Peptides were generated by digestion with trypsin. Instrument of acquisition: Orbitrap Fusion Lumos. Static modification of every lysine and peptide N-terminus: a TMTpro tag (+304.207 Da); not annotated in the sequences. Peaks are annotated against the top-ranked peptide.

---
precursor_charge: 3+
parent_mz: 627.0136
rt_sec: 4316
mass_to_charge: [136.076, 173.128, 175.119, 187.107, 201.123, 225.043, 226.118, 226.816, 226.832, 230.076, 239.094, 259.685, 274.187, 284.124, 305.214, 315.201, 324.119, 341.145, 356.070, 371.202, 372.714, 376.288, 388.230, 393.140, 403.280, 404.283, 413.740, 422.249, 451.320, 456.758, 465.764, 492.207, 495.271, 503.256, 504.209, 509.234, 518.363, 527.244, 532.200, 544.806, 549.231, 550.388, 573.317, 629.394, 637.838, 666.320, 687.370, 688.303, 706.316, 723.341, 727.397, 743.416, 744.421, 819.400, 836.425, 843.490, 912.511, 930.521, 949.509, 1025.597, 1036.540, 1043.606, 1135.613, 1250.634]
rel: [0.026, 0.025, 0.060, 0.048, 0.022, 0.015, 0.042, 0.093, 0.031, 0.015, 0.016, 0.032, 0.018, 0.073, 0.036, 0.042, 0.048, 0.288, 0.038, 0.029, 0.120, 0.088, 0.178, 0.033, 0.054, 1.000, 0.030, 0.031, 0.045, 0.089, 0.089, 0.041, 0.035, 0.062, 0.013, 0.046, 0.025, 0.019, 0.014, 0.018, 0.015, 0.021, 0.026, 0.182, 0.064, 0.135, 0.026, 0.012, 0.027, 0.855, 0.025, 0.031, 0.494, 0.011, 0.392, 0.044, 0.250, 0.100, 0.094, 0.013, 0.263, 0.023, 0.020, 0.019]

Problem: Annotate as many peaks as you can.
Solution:
136.076 imm(Y)
173.128 internal-SL-CO
175.119 y1
187.107 internal-VS
201.123 internal-SL
226.118 internal-PQ
230.076 internal-DN
274.187 y2
305.214 tag ion
341.145 internal-PQD
371.202 y3-NH3
376.288 a1
388.230 y3
393.140 internal-YDN
404.283 b1
492.207 internal-YDNV
503.256 y4
527.244 internal-PQDVS
629.394 b3
666.320 y5
706.316 y6-NH3
723.341 y6
727.397 b4-NH3
744.421 b4
819.400 y7-NH3
836.425 y7
843.490 b5
912.511 b6-H2O
930.521 b6
949.509 y8
1025.597 b7-H2O
1036.540 y9
1043.606 b7
1135.613 y10
1250.634 y11

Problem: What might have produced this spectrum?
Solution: VPQDVSLIGYDNVR
Match probability: 99%

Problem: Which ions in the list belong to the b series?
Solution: b1, b3, b4, b5, b6 and b7.

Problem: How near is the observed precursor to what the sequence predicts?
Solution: We calculate m/z 627.0130, so the error is +1.0 ppm.

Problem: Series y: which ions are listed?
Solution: y1, y2, y3, y4, y5, y6, y7, y8, y9, y10 and y11.

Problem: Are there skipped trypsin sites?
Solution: Missed sites: 0.